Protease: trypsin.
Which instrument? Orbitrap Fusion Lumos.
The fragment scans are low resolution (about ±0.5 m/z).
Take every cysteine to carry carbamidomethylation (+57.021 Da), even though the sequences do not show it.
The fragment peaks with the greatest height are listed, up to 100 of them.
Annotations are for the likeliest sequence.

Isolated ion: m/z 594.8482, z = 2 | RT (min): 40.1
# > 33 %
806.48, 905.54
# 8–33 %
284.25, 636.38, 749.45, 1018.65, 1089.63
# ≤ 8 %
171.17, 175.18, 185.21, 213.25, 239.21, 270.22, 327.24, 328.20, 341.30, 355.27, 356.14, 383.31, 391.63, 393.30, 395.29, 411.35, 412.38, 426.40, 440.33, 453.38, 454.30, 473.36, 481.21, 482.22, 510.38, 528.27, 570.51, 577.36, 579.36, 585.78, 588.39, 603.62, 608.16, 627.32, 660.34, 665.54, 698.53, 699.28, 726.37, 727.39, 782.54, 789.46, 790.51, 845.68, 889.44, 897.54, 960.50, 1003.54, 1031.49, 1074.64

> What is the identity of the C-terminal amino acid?
The residue is arginine (R).

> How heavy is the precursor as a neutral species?
Multiplying (m/z − 1.00728) by 2 gives a neutral mass of 1187.682 Da.

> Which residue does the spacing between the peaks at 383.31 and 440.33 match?
The residue matching the gap of 57.02 is glycine (G), residue mass 57.02.

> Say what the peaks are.
y3 (393.30), y4 (579.36), y5 (636.38), y6 (749.45), y7 (806.48), y8 (905.54), y9 (1018.65), y10 (1089.63), b2 (171.17), b3 (284.25), b4 (383.31), b5 (440.33), y7-NH3 (789.46), a4 (355.27), a5 (412.38), y7-NH3 iso1 (790.51)

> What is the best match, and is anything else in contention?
{"VAIVGLGWFAR": "high"}

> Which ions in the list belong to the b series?
b2, b3, b4 and b5.